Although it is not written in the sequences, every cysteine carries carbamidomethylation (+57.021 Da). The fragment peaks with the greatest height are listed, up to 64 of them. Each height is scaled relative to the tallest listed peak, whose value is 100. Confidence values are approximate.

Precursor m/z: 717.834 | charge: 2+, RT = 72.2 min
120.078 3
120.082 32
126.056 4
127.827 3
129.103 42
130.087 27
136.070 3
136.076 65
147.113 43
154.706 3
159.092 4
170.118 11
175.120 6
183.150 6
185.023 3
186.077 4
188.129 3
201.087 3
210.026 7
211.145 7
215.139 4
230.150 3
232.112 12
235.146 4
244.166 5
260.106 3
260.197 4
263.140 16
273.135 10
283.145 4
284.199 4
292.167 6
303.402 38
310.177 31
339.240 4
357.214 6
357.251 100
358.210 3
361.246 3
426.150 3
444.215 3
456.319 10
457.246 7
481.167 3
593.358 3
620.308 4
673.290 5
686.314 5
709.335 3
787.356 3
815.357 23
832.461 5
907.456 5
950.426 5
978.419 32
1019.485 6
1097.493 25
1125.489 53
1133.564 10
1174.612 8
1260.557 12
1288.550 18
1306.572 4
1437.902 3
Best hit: EAAREEEYFYK
Reliability: 99%
PTMs: none | Calculated mass: 1433.6463 Da | Explained intensity: 55% | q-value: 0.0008 | Peptide ends: one end was not made by the enzyme
Fragment matches: 147.113 (y1) | 310.177 (y2) | 457.246 (y3) | 620.308 (y4) | 201.087 (b2) | 686.314 (b6) | 815.357 (b7) | 978.419 (b8) | 1125.489 (b9) | 1288.550 (b10) | 129.103 (y1-H2O) | 130.087 (y1-NH3) | 292.167 (y2-H2O) | 787.356 (a7) | 950.426 (a8) | 1097.493 (a9) | 1260.557 (a10) | 120.082 (immonium F) | 136.076 (immonium Y)

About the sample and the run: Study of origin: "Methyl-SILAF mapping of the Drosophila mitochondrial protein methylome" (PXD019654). Sample origin: Drosophila melanogaster. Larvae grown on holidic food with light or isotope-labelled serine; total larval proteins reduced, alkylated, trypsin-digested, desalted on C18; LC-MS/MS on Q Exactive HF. Enzyme: trypsin. For these spectra the fragmentation method was HCD.